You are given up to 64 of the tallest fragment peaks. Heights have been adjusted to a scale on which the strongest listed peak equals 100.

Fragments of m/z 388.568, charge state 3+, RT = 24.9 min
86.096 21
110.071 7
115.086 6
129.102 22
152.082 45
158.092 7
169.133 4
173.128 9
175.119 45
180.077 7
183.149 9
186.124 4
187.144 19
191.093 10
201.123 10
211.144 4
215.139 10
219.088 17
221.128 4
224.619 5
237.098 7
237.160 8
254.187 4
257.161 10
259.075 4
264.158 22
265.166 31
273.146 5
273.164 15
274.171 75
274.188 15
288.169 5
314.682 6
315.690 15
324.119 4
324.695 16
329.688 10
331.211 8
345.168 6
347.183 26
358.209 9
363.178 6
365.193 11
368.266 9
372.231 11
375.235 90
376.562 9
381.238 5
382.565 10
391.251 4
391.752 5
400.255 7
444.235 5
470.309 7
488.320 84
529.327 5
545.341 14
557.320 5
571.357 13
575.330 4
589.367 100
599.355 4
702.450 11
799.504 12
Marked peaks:
86.096  immonium L/I
110.071  immonium H
152.082  a1
158.092  y1-17
173.128  int(TV-28)
175.119  y1
180.077  b1
183.149  int(PL-28)
186.124  int(GK)
187.144  int(LT-28)
201.123  int(TV)
211.144  int(PL)
215.139  int(LT)
219.088  b2-18
237.098  b2
257.161  y2-17
274.188  y2
288.169  b5^2
329.688  b6-18^2
347.183  b3-18
358.209  y3-17
365.193  b3
375.235  y3
382.565  p-18^3
391.251  y7-18^2
400.255  y7^2
444.235  b4-18
470.309  y4-18
488.320  y4
557.320  b5-18
571.357  y5-18
575.330  b5
589.367  y5
702.450  y6
799.504  y7
Match: (+42.01)-HGKPLTLTVR, 70%; alternatively (+42.01)-HGKPITLTVR, 20%
I/L variants: identical fragment masses.

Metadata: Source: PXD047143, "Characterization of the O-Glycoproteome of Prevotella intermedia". Species: Prevotella intermedia ATCC 25611 = DSM 20706. Conditions of this sample: strain: ATCC 25611. Cleaved with trypsin. The mass spectrometer was Orbitrap Fusion Lumos.